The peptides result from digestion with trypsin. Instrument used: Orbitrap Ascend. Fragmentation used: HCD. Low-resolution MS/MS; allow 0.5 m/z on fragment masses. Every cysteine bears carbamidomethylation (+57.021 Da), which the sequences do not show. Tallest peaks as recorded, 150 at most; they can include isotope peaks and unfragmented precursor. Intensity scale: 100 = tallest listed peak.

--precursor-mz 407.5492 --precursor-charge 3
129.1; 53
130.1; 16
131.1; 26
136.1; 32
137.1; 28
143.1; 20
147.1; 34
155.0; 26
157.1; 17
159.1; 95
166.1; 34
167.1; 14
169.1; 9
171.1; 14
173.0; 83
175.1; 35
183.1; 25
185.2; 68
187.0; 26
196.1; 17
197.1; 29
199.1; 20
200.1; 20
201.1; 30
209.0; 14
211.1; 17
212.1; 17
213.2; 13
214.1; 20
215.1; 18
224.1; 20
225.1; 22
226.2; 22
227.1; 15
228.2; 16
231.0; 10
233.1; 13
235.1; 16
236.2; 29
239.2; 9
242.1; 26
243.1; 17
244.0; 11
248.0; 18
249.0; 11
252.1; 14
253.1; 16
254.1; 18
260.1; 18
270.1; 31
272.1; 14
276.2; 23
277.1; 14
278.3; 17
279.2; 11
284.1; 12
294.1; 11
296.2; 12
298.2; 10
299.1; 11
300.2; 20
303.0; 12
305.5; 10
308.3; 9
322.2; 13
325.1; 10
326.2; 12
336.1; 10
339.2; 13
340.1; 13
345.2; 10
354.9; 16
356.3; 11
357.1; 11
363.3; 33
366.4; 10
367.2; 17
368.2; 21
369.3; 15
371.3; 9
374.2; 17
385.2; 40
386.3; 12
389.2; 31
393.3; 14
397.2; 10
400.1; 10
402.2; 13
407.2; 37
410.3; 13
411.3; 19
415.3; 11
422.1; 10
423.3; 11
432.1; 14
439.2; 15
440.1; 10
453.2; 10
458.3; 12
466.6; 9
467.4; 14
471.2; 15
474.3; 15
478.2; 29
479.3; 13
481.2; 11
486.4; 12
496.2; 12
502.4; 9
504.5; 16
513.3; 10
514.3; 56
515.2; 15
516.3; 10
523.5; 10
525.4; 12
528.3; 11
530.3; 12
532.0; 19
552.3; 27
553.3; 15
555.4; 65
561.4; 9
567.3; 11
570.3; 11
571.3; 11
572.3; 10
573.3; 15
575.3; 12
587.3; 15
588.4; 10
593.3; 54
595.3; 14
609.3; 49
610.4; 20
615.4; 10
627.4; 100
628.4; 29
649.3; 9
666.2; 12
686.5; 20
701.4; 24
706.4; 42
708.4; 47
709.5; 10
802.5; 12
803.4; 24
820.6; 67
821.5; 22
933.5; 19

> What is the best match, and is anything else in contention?
LSSLNLDDHAK[+8.0142] (0.99)

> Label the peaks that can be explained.
226.2 y2 +AK[+8.0142] | 363.3 y3 +H | 478.2 y4 +D | 593.3 y5 +D | 706.4 y6 +L | 820.6 y7 +N | 933.5 y8 +L | 467.4 y8^2 | 201.1 b2 +LS | 183.1 b2-H2O | 270.1 b3-H2O | 173.0 a2 | 821.5 y7+i

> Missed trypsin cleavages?
No site was missed.